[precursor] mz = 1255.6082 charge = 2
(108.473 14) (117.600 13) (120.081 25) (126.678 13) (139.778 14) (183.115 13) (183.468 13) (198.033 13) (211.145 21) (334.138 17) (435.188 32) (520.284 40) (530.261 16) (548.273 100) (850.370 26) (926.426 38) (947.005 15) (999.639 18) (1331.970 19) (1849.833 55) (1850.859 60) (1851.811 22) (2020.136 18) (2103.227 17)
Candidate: ITGFEIPLAGMC(+57.02)SVLAGESIC(+57.02)ER [0.60]; or something unlisted [0.40]
Measured neutral mass: 2509.202 Da
Marked peaks:
548.27 b5
1849.83 y17
435.19 internal TGFE
850.37 y7
120.08 imm. F
334.14 internal GFE
530.26 b5-H2O

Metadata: The biological source of the sample is Trypanosoma brucei. Digest: trypsin. Acquisition instrument: Q Exactive. Fragment peaks have been charge-reduced to 1+ wherever their charge could be determined.